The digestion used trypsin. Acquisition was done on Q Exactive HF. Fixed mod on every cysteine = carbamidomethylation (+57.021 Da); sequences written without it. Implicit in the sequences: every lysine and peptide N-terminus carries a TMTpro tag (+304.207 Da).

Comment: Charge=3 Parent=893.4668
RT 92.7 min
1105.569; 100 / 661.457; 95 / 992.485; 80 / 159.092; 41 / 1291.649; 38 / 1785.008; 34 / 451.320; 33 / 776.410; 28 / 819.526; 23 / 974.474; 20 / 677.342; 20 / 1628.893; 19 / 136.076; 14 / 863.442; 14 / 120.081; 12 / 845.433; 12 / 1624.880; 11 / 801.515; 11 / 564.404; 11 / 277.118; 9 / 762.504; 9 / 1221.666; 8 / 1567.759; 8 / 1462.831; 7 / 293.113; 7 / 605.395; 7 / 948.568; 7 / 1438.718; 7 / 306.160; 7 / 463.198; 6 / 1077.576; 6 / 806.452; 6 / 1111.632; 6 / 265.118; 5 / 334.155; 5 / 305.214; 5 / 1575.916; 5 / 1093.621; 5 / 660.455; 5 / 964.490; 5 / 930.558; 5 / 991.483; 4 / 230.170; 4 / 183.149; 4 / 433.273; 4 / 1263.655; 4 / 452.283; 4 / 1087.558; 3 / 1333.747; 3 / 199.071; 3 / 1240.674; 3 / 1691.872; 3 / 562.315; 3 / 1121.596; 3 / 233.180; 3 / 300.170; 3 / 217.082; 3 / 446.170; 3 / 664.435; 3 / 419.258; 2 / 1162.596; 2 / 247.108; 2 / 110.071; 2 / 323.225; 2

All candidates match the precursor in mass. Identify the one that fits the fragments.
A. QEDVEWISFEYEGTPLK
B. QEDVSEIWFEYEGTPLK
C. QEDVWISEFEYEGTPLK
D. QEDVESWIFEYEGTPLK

(B)

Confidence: secure, 99%
Peak identities:
451.320	y1
564.404	y2
661.457	y3
762.504	y4
819.526	y5
948.568	y6
1111.632	y7
1240.674	y8
433.273	b1
562.315	b2
677.342	b3
776.410	b4
863.442	b5
992.485	b6
1105.569	b7
1291.649	b8
1438.718	b9
1567.759	b10
801.515	y5-H2O
930.558	y6-H2O
1093.621	y7-H2O
845.433	b5-H2O
974.474	b6-H2O
1087.558	b7-H2O
964.490	a6
1077.576	a7
1263.655	a8
199.071	int SE-H2O
217.082	int SE
265.118	int EY-CO
277.118	int FE
293.113	int EY
300.170	int IW
306.160	int WF-CO
334.155	int WF
463.198	int WFE
120.081	immonium F
136.076	immonium Y
159.092	immonium W
305.214	intact tag